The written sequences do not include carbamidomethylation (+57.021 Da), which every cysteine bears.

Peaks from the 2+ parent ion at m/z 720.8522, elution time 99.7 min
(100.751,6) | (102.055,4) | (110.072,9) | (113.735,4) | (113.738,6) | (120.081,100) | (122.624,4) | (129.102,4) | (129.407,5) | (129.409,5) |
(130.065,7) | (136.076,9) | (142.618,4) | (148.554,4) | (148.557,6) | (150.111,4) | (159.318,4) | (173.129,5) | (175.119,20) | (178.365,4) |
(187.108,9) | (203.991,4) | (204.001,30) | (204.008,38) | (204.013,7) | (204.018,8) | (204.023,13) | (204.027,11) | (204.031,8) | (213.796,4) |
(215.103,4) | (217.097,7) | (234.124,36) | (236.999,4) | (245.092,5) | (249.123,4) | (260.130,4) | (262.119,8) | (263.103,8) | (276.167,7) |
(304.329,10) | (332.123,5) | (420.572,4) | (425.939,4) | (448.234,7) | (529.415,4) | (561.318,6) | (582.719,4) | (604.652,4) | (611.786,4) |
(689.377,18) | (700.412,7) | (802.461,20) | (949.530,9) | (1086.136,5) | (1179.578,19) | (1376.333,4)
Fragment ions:
y_1+ +R 175.12
y_3+ +IC 448.23
y_4+ +I 561.32
y_5+ +Q 689.38
y_6+ +L 802.46
y_7+ +F 949.53
y_9+ +DD 1179.58
b_2+ +NF 262.12
b_2-NH3+ 245.09
a_2+ 234.12
int. FD 263.10
imm F 120.08
Best match: NFDDFLQIICR
Posterior probability: 0.99
Mods: only the fixed ones | Intensity explained: 45% | Order not shown by the fragments: N1-F2, I9-C10

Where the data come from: Digestion enzyme: trypsin. Data acquired on Q Exactive.